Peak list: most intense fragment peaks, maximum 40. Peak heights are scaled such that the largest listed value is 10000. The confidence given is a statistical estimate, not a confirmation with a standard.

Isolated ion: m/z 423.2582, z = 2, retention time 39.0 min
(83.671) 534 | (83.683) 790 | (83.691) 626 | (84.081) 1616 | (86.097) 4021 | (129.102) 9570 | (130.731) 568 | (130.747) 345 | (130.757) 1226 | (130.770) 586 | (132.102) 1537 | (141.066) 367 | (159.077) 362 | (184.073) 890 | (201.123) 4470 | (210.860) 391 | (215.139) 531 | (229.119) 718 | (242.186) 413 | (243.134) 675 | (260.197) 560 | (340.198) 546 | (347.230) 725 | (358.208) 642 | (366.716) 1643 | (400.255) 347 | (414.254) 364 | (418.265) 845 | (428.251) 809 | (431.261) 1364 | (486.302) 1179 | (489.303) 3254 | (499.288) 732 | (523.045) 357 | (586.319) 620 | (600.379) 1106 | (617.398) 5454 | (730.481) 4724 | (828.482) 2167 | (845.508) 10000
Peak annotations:
y1 +L	132.102
y2 +K	260.197
y3 +S	347.230
y4 +A	418.265
y5 +A	489.303
y6 +K	617.398
y7 +L	730.481
b2 +DL	229.119
b4 +KA	428.251
b5 +A	499.288
b6 +S	586.319
y2-H2O	242.186
y4-H2O	400.255
a2	201.123
precursor-H2O++	414.254
precursor	845.508
internal AS-H2O	141.066
internal AS	159.077
internal KAAS	358.208
immonium K-NH3	84.081
immonium L/I	86.097
Call: DLKAASKL [0.99]
Modified residues: none | Molecular formula: C37H68N10O12 | Share of listed intensity explained: 63% | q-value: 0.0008 | Protein match: DnaJ homolog subfamily C member 3 (DNAJC3, Q13217) | Protein's organism: Homo sapiens | Precursor neutral mass: 844.502 Da

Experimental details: The sample was sourced from Homo sapiens. Recorded for this sample: material: lung tumor tissue; clinical group: non-small cell lung carcinoma; extract: MHC class I immunoprecipitation (W6/32), eluted peptides. Proteolytic digestion was not part of the sample preparation. Instrument = orbitrap.